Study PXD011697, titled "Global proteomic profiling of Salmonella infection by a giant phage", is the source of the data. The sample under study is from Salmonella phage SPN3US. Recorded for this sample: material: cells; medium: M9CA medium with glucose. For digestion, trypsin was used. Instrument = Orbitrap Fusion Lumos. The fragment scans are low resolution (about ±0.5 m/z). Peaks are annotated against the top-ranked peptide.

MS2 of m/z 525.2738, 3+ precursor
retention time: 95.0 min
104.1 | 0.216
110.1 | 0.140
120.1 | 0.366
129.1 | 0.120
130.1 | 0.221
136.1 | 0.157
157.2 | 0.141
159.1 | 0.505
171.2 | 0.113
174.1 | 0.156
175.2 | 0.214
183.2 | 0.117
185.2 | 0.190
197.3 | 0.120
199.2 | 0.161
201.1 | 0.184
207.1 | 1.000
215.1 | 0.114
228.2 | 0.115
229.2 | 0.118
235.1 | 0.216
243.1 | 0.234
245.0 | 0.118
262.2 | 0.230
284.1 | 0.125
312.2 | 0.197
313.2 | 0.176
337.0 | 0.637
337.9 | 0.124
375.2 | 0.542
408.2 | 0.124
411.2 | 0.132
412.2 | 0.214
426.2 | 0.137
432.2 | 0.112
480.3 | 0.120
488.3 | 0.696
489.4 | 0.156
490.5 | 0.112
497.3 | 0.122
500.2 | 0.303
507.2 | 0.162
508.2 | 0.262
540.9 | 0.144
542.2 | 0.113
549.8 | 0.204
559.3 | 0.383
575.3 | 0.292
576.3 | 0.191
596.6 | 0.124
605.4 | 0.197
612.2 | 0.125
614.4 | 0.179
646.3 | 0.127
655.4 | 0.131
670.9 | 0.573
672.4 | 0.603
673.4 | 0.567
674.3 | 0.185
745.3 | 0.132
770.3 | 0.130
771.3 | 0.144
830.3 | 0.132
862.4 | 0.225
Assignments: y1 +R 175.2, y3 +SL 375.2, y4 +L 488.3, y5 +S 575.3, y6 +P 672.4, y6²⁺ 337.0, b6 771.3, b8²⁺ +MP 500.2, y1-H2O 157.2, b3-H2O 411.2, a1 201.1, Imm-M 104.1, Imm-W 159.1, y4 M+1 489.4
Suggested sequence: [+42.0106]-WTVNLDMPSLSLR
Posterior probability: 0.85
Lower-ranked matches: anything else, probability 0.15
Chemical formula: C70H112N18O21S; Cleavages seen: 6 of 12; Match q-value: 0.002